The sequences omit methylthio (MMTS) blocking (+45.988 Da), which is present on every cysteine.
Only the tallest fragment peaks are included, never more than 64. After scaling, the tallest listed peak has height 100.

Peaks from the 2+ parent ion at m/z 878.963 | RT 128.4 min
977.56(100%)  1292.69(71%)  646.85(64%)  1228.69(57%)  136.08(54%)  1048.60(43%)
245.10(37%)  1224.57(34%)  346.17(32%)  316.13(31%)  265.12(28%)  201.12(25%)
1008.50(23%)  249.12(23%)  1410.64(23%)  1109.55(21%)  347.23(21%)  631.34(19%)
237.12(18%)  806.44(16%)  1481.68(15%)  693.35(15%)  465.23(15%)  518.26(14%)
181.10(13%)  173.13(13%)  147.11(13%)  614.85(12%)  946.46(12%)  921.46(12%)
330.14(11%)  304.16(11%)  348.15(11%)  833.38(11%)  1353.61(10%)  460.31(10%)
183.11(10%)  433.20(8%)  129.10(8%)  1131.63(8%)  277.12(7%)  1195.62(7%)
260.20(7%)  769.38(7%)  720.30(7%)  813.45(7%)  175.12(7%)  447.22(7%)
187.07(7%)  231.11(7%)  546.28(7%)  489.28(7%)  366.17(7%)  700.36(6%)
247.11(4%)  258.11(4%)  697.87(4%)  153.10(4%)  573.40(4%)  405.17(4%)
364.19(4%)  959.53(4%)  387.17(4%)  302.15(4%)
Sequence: VTYTPM[+15.9949]APGSYLISIK
Conf.: near certain
Share of listed intensity explained: 67%; From protein: Filamin-A (FLNA, P21333); Taxon: Homo sapiens; Precursor neutral mass: 1755.911 Da; Order taken from the database: V1-T2, P5-M6, P8-Y11
Marked peaks: 147.11: y1, 260.20: y2, 347.23: y3, 460.31: y4, 573.40: y5, 977.56: y9, 489.28: y9++, 1048.60: y10, 1292.69: y12, 646.85: y12++, 201.12: b2, 364.19: b3, 465.23: b4, 129.10: y1-H2O, 1228.69: y12-CH4SO, 614.85: y12-CH4SO++, 183.11: b2-H2O, 346.17: b3-H2O, 447.22: b4-H2O, 173.13: a2, 237.12: internal TY-CO, 245.10: internal PM[+15.9949], 247.11: internal TY-H2O, 265.12: internal TY, 316.13: internal PM[+15.9949]A, 348.15: internal TYT-H2O, 366.17: internal TYT, 405.17: internal PGSY, 518.26: internal PGSYL, 631.34: internal PGSYLI, 136.08: immonium Y

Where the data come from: Taxon: Homo sapiens. The sample: strain: HEK293T; material: cells (anti-FLAG immunoprecipitate); treatment: empty vector control; time: 48 h after transfection; extract: glycine eluate, trypsin digest. Proteins were proteolysed with trypsin. For these measurements the instrument was Q Exactive and fragmentation was done by HCD.